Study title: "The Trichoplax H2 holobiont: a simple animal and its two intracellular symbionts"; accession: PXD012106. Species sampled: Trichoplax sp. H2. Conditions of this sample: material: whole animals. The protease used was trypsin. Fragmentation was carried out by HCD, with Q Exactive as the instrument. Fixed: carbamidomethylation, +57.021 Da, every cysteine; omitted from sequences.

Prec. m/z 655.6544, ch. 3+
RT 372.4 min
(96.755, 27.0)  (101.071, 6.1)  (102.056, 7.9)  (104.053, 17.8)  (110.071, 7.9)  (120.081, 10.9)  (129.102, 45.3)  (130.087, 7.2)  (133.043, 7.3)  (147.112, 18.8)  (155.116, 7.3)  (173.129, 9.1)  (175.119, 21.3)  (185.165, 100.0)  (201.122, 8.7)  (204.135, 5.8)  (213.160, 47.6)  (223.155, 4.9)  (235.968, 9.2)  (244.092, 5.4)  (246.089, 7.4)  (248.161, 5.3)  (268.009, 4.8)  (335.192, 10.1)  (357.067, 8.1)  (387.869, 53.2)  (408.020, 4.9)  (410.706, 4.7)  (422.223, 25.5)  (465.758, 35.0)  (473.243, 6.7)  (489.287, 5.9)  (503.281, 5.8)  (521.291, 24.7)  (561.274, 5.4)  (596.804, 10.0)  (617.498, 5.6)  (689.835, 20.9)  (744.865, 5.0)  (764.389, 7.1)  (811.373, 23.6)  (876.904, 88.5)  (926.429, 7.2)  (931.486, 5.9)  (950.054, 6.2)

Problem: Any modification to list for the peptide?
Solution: Negative.

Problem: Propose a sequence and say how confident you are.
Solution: IVMNEGEFDQALESARR
Conf.: 0.99

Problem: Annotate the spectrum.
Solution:
* 175.119 = y1+
* 489.287 = y4+
* 465.758 = y8++
* 596.804 = y10++
* 689.835 = y12++
* 811.373 = y14++
* 876.904 = y15++
* 926.429 = y16++
* 213.160 = b2+
* 185.165 = a2+
* 244.092 = internal-NE
* 246.089 = internal-MN
* 101.071 = imm Q
* 102.056 = imm E
* 104.053 = imm M
* 120.081 = imm F